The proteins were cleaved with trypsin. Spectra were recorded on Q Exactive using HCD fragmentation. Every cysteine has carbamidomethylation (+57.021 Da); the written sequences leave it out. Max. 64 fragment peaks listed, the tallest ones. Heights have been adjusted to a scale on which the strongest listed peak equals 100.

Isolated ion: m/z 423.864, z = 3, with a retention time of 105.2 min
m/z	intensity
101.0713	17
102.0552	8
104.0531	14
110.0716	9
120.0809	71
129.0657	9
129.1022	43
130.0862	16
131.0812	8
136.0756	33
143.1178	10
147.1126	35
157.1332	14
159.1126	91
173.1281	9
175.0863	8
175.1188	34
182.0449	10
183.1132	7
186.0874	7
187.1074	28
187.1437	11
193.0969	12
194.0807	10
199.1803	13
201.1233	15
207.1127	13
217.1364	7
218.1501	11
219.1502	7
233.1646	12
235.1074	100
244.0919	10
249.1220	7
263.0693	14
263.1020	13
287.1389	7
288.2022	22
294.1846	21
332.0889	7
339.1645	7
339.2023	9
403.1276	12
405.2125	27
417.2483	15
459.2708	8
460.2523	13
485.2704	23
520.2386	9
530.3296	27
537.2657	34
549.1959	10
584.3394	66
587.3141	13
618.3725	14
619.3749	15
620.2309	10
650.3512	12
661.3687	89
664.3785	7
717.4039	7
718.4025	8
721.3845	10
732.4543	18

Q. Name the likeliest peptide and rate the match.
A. DM[Oxidation]SAQALNEFK (high)

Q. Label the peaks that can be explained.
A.
mz,ion
101.0713,imm. Q
102.0552,imm. E
104.0531,imm. M
120.0809,imm. F
129.1022,y1-H2O
130.0862,y1-NH3
147.1126,y1
263.0693,b2
294.1846,y2
332.0889,b3-H2O
403.1276,b4-H2O
405.2125,y3-H2O
520.2386,y4-NH3
537.2657,y4
549.1959,b5
620.2309,b6
650.3512,y5
721.3845,y6